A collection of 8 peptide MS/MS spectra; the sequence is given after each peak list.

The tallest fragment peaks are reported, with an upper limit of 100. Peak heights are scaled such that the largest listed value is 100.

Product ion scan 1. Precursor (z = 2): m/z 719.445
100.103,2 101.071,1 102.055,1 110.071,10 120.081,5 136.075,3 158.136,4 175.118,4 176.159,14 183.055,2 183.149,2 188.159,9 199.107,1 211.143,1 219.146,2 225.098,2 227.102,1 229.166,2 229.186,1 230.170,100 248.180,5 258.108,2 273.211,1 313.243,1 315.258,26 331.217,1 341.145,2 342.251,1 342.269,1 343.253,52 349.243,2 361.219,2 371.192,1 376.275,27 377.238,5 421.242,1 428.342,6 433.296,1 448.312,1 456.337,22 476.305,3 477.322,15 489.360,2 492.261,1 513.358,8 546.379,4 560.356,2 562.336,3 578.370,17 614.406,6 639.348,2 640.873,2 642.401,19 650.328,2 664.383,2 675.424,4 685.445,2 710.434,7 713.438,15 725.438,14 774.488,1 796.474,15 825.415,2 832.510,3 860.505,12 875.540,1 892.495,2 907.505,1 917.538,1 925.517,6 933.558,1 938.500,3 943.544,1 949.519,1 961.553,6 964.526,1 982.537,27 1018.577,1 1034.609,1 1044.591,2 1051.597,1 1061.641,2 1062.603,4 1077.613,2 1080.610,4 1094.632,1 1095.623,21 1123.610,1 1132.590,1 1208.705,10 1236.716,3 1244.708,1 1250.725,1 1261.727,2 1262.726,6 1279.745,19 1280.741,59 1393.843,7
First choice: (tmt)-FVSTVEGLK(tmt)
Est. probability: 90%
Assignments: 102.055 (Imm-E), 120.081 (Imm-F), 230.170 (intact tag), 349.243 (a1), 376.275 (y1), 377.238 (b1), 448.312 (a2), 476.305 (b2), 489.360 (y2), 546.379 (y3), 664.383 (b4), 675.424 (y4), 710.434 (prec-H2O 2+), 774.488 (y5), 875.540 (y6), 892.495 (b6), 949.519 (b7), 1034.609 (a8), 1044.591 (b8-H2O), 1061.641 (y8), 1062.603 (b8)

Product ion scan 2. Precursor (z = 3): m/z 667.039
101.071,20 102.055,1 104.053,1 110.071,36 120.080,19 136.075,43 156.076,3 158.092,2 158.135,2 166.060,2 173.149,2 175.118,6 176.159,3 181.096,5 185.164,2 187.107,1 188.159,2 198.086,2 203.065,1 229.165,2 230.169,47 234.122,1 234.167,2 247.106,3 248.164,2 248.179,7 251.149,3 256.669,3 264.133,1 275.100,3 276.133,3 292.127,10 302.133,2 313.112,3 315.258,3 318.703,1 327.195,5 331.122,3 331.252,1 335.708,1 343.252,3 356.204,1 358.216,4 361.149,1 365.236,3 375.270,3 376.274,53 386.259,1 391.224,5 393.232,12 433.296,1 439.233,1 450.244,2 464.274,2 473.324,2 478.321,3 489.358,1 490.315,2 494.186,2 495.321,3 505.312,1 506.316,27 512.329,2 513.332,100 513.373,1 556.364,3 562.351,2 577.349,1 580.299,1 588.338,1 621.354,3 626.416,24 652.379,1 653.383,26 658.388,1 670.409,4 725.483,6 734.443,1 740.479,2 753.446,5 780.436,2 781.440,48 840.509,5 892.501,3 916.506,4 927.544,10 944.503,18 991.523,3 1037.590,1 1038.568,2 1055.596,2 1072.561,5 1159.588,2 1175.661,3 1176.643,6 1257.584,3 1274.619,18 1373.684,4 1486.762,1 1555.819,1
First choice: (tmt)-YIFQYQSDVIHK(tmt)
Est. probability: 99%
Assignments: 101.071 (Imm-Q), 110.071 (Imm-H), 120.080 (Imm-F), 136.075 (Imm-Y), 203.065 (int(SD)), 230.169 (intact tag), 251.149 (int(IH)), 264.133 (int(QY-CO)), 276.133 (int(FQ)), 292.127 (int(QY)), 302.133 (int(SDV)), 313.112 (int(QSD-H2O)), 331.122 (int(QSD)), 365.236 (a1), 376.274 (y1), 393.232 (b1), 464.274 (y6 2+), 478.321 (a2), 494.186 (int(YQSD)), 495.321 (y2-H2O), 506.316 (b2), 513.332 (y2), 626.416 (y3), 653.383 (b3), 725.483 (y4), 753.446 (a4), 781.440 (b4), 840.509 (y5), 916.506 (a5), 927.544 (y6), 944.503 (b5), 1037.590 (y7-H2O), 1038.568 (y7-NH3), 1055.596 (y7), 1072.561 (b6), 1159.588 (b7), 1257.584 (b8-NH3), 1274.619 (b8), 1373.684 (b9), 1486.762 (b10)

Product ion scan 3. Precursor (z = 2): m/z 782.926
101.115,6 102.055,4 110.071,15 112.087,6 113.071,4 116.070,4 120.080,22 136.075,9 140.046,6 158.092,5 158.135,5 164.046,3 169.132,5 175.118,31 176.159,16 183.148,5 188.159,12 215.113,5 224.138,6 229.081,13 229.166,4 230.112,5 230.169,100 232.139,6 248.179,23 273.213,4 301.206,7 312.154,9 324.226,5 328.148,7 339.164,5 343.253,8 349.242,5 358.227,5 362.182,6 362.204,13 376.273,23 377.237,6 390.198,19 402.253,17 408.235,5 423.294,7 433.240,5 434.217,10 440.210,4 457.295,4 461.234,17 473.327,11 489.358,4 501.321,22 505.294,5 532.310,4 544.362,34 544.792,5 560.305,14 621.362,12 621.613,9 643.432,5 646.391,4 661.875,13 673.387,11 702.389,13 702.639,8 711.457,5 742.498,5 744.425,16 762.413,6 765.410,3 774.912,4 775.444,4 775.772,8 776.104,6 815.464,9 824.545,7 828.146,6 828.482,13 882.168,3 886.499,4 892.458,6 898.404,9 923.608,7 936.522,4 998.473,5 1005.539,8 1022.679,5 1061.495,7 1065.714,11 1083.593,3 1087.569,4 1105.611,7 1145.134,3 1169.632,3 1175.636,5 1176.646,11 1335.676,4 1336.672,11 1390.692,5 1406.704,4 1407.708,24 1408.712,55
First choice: (tmt)-C(cam)AVLAAANSVFGR
Est. probability: 99%
Assignments: 112.087 (Imm-R-NH3), 120.080 (Imm-F), 158.092 (y1-NH3), 175.118 (y1), 215.113 (y2-NH3), 230.169 (intact tag), 232.139 (y2), 362.182 (y3-NH3), 362.204 (a1), 390.198 (b1), 433.240 (a2), 461.234 (b2), 532.310 (a3), 560.305 (b3), 673.387 (b4), 744.425 (b5), 815.464 (b6), 886.499 (b7), 892.458 (y9), 1005.539 (y10), 1087.569 (b9), 1175.636 (y12)

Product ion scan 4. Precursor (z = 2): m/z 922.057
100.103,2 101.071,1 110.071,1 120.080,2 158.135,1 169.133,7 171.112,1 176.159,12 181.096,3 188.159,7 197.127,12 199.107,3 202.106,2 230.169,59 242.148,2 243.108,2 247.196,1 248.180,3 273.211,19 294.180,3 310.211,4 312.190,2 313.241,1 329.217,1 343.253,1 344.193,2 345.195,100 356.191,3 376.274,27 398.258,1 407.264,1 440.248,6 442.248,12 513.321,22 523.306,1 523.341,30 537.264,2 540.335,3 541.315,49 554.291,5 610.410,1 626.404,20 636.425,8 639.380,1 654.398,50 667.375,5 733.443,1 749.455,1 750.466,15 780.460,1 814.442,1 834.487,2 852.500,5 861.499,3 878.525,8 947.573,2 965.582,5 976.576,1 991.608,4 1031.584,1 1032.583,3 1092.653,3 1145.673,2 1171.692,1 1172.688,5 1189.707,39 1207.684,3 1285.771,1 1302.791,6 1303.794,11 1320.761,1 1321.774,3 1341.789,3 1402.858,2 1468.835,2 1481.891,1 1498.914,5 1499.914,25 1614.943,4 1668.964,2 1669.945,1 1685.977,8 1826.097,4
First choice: (tmt)-DPVLPTLQNIFK(tmt)
Est. probability: 99%
Assignments: 101.071 (Imm-Q), 120.080 (Imm-F), 169.133 (int(PV-CO)), 171.112 (int(PT-CO)), 181.096 (int(PT-H2O)), 197.127 (int(PV)), 199.107 (int(PT)), 230.169 (intact tag), 242.148 (int(LQ)), 243.108 (int(QN)), 294.180 (int(LPT-H2O)), 310.211 (int(PVL)), 312.190 (int(LPT)), 345.195 (b1), 356.191 (int(LQN)), 376.274 (y1), 407.264 (int(PVLP)), 440.248 (int(PTLQ)), 442.248 (b2), 513.321 (a3), 523.306 (b3-H2O), 523.341 (y2), 541.315 (b3), 554.291 (int(PTLQN)), 626.404 (a4), 636.425 (y3), 654.398 (b4), 667.375 (int(PTLQNI)), 733.443 (b5-H2O), 750.466 (y4), 834.487 (b6-H2O), 852.500 (b6), 861.499 (y5-NH3), 878.525 (y5), 947.573 (b7-H2O), 965.582 (b7), 991.608 (y6), 1092.653 (y7), 1171.692 (y8-H2O), 1172.688 (y8-NH3), 1189.707 (y8), 1207.684 (b9), 1285.771 (y9-NH3), 1302.791 (y9), 1320.761 (b10), 1481.891 (y11-NH3), 1498.914 (y11)

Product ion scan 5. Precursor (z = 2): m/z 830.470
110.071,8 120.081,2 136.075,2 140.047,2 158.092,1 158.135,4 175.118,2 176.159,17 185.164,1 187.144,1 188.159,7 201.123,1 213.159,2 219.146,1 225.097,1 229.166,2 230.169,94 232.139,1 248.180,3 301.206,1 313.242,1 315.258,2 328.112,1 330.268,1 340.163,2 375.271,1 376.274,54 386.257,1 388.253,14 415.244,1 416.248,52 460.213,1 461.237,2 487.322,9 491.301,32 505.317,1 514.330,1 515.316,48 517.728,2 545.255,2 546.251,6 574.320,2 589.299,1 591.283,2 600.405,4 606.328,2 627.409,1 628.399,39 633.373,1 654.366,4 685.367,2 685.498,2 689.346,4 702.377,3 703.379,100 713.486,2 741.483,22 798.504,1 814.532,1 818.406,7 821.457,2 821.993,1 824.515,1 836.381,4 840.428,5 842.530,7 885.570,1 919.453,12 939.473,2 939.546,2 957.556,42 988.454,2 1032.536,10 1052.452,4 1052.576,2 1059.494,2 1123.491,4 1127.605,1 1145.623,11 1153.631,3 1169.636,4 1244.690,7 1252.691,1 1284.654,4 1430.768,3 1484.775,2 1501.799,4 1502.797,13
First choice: (tmt)-WVLLTDPDDK(tmt)
Est. probability: 99%
Assignments: 185.164 (int(VL-CO)), 213.159 (int(VL)), 230.169 (intact tag), 328.112 (int(DPD)), 376.274 (y1), 388.253 (a1), 416.248 (b1), 487.322 (a2), 491.301 (y2), 515.316 (b2), 589.299 (y3-NH3), 600.405 (a3), 606.328 (y3), 628.399 (b3), 685.367 (y4-H2O), 703.379 (y4), 713.486 (a4), 741.483 (b4), 814.532 (a5), 818.406 (y5), 821.457 (prec-H2O 2+), 824.515 (b5-H2O), 842.530 (b5), 919.453 (y6), 939.546 (b6-H2O), 957.556 (b6), 1032.536 (y7), 1127.605 (y8-H2O), 1145.623 (y8), 1169.636 (b8), 1244.690 (y9), 1284.654 (b9)

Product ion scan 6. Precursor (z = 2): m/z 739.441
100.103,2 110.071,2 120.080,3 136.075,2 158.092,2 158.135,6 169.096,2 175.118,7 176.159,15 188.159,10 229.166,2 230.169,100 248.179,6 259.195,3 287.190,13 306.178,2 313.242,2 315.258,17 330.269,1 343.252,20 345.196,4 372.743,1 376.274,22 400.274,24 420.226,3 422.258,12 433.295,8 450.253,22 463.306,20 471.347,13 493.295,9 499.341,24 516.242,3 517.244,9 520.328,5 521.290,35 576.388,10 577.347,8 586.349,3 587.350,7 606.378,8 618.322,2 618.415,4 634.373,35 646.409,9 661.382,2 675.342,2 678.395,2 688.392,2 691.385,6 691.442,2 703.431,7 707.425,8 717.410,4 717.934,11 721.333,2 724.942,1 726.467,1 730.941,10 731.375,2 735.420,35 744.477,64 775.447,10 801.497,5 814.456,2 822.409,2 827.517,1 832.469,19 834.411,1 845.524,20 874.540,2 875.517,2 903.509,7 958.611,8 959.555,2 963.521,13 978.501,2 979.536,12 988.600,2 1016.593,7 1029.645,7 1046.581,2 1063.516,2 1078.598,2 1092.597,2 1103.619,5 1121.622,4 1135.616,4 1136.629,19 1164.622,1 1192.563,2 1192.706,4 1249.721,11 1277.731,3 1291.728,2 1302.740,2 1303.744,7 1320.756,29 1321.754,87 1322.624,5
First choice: (tmt)-IGVFGPTGSGK(tmt)
Est. probability: 99%
Assignments: 120.080 (Imm-F), 230.169 (intact tag), 315.258 (a1), 343.252 (b1), 376.274 (y1), 400.274 (b2), 433.295 (y2), 471.347 (a3), 499.341 (b3), 520.328 (y3), 577.347 (y4), 618.415 (a4), 646.409 (b4), 678.395 (y5), 703.431 (b5), 775.447 (y6), 814.456 (y7-H2O), 832.469 (y7), 979.536 (y8), 1078.598 (y9), 1135.616 (y10)

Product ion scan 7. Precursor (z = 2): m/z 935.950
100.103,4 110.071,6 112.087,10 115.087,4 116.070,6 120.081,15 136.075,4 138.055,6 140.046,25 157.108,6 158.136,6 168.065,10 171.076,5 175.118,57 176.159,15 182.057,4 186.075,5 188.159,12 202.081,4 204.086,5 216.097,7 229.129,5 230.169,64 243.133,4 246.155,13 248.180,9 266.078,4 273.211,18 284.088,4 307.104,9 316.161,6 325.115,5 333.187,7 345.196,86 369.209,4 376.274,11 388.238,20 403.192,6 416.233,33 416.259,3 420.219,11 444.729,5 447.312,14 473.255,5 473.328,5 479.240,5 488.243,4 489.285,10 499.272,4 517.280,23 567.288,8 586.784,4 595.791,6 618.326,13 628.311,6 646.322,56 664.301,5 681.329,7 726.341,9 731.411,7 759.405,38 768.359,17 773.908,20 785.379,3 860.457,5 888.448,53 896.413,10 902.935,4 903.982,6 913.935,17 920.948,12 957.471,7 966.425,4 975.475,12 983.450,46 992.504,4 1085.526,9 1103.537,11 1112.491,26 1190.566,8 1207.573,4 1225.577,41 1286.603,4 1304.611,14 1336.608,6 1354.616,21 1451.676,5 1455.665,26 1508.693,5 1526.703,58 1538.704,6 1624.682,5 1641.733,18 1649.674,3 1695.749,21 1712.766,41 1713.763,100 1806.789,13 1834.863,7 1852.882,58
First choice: (tmt)-DATELESQSNFSSAR
Est. probability: 99%
Assignments: 112.087 (Imm-R-NH3), 120.081 (Imm-F), 157.108 (y1-H2O), 175.118 (y1), 202.081 (int(SN)), 216.097 (int(SQ)), 229.129 (y2-NH3), 230.169 (intact tag), 243.133 (int(EL)), 246.155 (y2), 316.161 (y3-NH3), 333.187 (y3), 345.196 (b1), 388.238 (a2), 403.192 (y4-NH3), 416.233 (b2), 420.219 (y4), 489.285 (a3), 499.272 (b3-H2O), 517.280 (b3), 567.288 (y5), 618.326 (a4), 628.311 (b4-H2O), 646.322 (b4), 664.301 (y6-NH3), 681.329 (y6), 731.411 (a5), 759.405 (b5), 768.359 (y7), 860.457 (a6), 888.448 (b6), 896.413 (y8), 957.471 (b7-H2O), 966.425 (y9-NH3), 975.475 (b7), 983.450 (y9), 1085.526 (b8-H2O), 1103.537 (b8), 1112.491 (y10), 1190.566 (b9), 1207.573 (y11-H2O), 1225.577 (y11), 1286.603 (b10-H2O), 1304.611 (b10), 1336.608 (y12-H2O), 1354.616 (y12), 1451.676 (b11), 1455.665 (y13), 1508.693 (y14-H2O), 1526.703 (y14), 1538.704 (b12)

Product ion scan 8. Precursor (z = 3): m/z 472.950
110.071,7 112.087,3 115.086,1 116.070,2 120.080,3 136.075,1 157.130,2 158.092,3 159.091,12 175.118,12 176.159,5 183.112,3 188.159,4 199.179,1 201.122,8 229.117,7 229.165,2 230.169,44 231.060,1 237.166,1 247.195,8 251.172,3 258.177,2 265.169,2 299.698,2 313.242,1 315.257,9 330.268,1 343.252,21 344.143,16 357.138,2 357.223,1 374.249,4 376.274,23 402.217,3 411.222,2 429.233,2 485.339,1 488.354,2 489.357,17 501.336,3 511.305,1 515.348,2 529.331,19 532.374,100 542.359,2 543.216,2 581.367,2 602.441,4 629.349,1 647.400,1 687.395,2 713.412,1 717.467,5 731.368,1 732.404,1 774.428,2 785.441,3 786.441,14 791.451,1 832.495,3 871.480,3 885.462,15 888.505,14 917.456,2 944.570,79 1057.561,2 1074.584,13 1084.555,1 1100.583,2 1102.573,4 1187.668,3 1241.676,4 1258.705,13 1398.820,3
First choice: (tmt)-IWPSGDK(tmt)R
Est. probability: 99%
Assignments: 112.087 (Imm-R-NH3), 158.092 (y1-NH3), 159.091 (Imm-W), 175.118 (y1), 230.169 (intact tag), 258.177 (y2-NH3 2+), 315.257 (a1), 343.252 (b1), 357.138 (int(PSGD)), 501.336 (a2), 515.348 (y2-NH3), 529.331 (b2), 532.374 (y2), 647.400 (y3), 687.395 (y4-NH3), 713.412 (b4), 774.428 (y5-NH3), 791.451 (y5), 871.480 (y6-NH3), 885.462 (b6), 888.505 (y6), 1057.561 (y7-NH3), 1074.584 (y7)

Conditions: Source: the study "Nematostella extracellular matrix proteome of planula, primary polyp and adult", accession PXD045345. The origin of the sample is Nematostella vectensis. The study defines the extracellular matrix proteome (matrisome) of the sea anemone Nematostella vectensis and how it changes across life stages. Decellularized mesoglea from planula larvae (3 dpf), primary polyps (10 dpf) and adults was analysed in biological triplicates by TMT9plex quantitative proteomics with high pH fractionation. For digestion, trypsin was used. Instrument: Q Exactive.